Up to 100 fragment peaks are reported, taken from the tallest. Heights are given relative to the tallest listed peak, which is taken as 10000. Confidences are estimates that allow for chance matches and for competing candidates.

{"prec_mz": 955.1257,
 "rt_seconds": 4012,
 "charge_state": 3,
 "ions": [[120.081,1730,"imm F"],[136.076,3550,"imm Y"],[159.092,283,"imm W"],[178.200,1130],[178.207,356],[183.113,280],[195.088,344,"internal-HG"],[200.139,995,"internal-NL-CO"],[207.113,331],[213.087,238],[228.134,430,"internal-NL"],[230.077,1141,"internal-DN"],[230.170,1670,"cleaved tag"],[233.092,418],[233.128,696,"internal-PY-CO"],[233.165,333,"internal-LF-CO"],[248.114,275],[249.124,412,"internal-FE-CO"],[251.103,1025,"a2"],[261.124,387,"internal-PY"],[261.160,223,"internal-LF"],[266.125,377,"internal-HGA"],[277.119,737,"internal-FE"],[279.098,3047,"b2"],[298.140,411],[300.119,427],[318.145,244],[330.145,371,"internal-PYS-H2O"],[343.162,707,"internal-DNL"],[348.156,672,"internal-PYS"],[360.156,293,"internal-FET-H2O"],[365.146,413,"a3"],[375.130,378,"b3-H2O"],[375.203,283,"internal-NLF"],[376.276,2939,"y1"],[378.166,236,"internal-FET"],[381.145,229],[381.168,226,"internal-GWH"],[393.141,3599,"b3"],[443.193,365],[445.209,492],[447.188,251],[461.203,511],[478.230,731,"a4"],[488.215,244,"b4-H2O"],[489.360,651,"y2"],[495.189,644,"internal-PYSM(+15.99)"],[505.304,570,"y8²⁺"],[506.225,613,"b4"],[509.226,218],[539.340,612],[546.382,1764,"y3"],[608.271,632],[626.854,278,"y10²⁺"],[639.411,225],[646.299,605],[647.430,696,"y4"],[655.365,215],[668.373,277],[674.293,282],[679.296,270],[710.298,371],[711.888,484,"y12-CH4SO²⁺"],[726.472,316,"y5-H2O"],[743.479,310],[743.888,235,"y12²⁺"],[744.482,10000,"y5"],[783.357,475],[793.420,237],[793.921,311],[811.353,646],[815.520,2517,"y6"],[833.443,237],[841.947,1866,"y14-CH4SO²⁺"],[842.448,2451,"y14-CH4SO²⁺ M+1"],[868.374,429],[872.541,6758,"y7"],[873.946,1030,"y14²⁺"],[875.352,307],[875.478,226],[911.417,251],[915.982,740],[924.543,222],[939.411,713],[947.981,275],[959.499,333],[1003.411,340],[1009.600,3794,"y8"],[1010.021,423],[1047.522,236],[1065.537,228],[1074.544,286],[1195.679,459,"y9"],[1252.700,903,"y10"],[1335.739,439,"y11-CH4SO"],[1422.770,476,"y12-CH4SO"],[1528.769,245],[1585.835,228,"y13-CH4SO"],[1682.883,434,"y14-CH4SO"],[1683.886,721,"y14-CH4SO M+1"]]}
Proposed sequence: YDNLFETSFPYSM(+15.99)GWHGAPTGLK(+229.16)
How sure: very strong, 98%
Explained intensity: 80%; Residues the ladder does not order: Y1-D2, F5-F9, P10-Y11, S12-M13

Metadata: The sample was taken from Mus musculus. Sample details: run type: fraction series; material: liver; genotype: Hlcs floxed; time: 24 h fasted; tmt mix: eGFP-injected control and iCre-injected Hlcs liver knockout; fraction: 5. Cleavage enzyme: trypsin. Mass spectrometer: Orbitrap Fusion Lumos. Fragmentation method: HCD.